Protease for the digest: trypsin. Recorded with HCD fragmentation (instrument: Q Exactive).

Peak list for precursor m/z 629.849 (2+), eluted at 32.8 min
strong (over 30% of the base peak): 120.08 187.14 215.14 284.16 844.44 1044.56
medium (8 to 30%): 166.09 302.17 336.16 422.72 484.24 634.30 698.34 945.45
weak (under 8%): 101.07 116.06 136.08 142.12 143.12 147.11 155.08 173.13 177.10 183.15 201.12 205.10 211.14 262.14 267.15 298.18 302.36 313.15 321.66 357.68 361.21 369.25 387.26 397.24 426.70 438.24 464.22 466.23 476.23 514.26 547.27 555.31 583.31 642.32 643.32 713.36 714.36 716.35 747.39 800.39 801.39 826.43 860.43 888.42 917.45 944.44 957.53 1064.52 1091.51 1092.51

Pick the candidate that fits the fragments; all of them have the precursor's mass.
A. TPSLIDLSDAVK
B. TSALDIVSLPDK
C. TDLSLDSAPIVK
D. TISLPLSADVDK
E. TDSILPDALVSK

Choice D (TISLPLSADVDK). Ion matches (b and y): 2 for A, 2 for B, 1 for C, 13 for D and 1 for E.

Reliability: 99%
Assignments:
  187.14 a2
  844.44 y8
  1044.56 y10
  215.14 b2
  284.16 b3-H2O
  302.17 b3
  634.30 y6
  484.24 internal-PLSAD
  422.72 y8^2
  397.24 b4-H2O
  957.53 y9
  476.23 y4
  173.13 internal-IS-CO
  547.27 y5
  747.39 y7
  583.31 internal-PLSADV
  361.21 y3
  211.14 internal-LP
  262.14 y2
  826.43 y8-H2O
  201.12 internal-IS
  298.18 internal-SLP
  183.15 internal-LP-CO
  147.11 y1